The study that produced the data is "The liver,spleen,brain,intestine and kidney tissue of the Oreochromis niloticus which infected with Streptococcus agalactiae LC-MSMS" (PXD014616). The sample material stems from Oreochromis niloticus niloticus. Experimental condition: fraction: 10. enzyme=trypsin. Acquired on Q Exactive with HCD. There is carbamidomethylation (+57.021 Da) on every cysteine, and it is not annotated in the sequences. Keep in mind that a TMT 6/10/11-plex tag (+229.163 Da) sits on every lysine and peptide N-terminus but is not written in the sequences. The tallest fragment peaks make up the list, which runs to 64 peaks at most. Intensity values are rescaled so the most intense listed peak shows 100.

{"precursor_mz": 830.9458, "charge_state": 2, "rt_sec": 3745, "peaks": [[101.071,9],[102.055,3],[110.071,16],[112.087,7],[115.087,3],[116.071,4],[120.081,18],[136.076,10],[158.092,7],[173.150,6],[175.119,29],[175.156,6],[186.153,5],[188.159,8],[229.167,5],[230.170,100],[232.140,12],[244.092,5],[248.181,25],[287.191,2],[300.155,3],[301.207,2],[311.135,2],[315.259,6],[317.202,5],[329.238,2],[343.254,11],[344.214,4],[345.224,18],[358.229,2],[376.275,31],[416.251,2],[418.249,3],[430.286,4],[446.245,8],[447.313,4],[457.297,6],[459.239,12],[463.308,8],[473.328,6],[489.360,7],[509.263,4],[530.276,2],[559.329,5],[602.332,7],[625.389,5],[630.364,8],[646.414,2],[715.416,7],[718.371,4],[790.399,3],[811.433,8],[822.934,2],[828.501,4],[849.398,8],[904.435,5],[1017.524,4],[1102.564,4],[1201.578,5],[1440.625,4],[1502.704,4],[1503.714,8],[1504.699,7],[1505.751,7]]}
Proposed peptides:
1. SELACNIALDAVR 99%
PTMs: only the fixed ones
Elemental formula: C67[13C]4H122N19[15N]O23S
Theoretical neutral mass: 1659.8817 Da
Error: -2.8 ppm
Matched intensity: 39%
Measured neutral mass: 1659.877 Da
Cleavage: one end was not made by the enzyme
Order not shown by the fragments: A8-D10, A11-V12
Annotated peaks: E immonium (102.06); R-NH3 immonium (112.09); y1-NH3 (158.09); y1 (175.12); cleaved tag (230.17); b1 (317.20); y3 (345.22); a2 (418.25); b2 (446.25); b3 (559.33); b4 (630.36); b5 (790.40); b6 (904.44); b7 (1017.52); y10 (1102.56)